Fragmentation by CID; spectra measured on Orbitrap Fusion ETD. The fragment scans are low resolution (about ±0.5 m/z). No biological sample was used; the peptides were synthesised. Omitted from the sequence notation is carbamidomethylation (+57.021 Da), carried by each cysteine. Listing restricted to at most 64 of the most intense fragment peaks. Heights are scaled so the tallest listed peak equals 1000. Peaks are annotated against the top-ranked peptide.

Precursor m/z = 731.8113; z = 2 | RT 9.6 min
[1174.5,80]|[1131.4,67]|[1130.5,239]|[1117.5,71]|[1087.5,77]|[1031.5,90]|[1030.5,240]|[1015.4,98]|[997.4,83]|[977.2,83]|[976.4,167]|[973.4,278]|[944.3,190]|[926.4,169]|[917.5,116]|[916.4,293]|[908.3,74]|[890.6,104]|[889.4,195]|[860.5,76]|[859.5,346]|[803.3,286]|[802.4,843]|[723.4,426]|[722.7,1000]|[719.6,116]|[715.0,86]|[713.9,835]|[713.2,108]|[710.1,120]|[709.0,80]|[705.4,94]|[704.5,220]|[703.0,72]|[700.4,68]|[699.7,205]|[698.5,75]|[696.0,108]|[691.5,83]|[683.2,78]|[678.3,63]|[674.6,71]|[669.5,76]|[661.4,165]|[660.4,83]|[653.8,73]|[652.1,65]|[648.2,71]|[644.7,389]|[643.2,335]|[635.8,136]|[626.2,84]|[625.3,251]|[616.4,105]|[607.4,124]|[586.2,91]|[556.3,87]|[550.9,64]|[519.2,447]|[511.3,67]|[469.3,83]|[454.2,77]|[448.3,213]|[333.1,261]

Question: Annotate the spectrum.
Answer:
- y3, 333.1
- y4, 448.3
- y5, 519.2
- y6, 648.2
- y8, 802.4
- y9, 889.4
- y10, 976.4
- b10, 661.4
- b13, 944.3
- b14, 1015.4
- b15, 1130.5
- b8-H2O, 469.3
- b9-H2O, 556.3
- b10-H2O, 643.2
- b13-H2O, 926.4
- b14-H2O, 997.4
- parent-H2O²⁺, 722.7
- y8 iso1, 803.3
- y9 iso1, 890.6
- b15 iso1, 1131.4

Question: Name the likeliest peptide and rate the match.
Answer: GGSGGGGGSSPGEADTGR
Match confidence: 99%

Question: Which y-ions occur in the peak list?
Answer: y3, y4, y5, y6, y8, y9 and y10.

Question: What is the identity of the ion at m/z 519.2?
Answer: m/z 519.2 is labelled y5, which refers to the last 5 residues (ADTGR), charge 1+.

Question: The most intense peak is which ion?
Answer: The ion observed at m/z 722.7 is parent-H2O²⁺. It represents the whole peptide after loss of water.

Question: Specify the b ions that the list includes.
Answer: b10, b13, b14 and b15.